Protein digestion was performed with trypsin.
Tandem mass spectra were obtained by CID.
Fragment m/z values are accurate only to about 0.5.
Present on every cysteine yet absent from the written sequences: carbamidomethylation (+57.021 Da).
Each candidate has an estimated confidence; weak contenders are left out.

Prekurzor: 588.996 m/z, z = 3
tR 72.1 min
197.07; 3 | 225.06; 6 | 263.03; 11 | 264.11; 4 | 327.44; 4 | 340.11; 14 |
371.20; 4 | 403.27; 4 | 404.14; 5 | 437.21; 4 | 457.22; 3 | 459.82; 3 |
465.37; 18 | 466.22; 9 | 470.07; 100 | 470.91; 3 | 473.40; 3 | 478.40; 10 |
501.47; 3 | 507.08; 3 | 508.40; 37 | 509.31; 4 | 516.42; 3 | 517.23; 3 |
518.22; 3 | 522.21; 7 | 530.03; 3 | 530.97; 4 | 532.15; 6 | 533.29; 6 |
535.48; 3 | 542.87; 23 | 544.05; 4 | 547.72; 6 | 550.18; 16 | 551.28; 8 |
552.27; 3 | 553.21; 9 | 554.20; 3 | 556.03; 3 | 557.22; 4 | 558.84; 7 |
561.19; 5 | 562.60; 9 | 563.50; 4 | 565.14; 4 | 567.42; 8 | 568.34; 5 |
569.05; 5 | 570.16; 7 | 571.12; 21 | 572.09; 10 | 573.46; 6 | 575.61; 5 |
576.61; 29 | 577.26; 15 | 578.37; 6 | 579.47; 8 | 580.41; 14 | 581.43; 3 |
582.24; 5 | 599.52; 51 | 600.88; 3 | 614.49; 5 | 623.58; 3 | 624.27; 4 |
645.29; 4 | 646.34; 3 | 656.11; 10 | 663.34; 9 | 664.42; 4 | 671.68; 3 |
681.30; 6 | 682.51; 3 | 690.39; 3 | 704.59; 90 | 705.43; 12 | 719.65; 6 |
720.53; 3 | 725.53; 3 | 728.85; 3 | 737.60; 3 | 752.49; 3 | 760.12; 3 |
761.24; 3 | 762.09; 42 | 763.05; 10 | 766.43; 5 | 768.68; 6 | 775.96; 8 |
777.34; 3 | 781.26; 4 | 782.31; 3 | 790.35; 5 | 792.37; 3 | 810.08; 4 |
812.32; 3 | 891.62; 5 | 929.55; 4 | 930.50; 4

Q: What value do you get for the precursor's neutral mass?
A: It is 1763.966 Da, since (m/z − 1.00728) × 3 gives that value.

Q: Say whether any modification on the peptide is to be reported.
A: None.

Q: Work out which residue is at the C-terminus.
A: K, that is, lysine.

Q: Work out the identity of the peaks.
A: y10^2 at 542.87 | y11^2 at 599.52 | y12^2 at 656.11 | y13^2 at 704.59 | y13^3 at 470.07 | y14^2 at 762.09 | y14^3 at 508.40 | b6 at 681.30 | y5-18 at 579.47 | y5-17 at 580.41 | b3-18 at 340.11 | b5-18 at 550.18 | b6-18 at 663.34 | y9^2 or y4-18 at 478.40 | y5-17 13C at 581.43 | b6-18 13C at 664.42

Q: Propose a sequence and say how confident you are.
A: {"ELDPILETISGTVHIK": "99%"}

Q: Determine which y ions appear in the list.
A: y10, y11, y12, y13 and y14.

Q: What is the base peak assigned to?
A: mz=470.07; ion=y13^3; description=the last 13 residues (PILETISGTVHIK), charge 3+

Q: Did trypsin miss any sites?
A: Zero.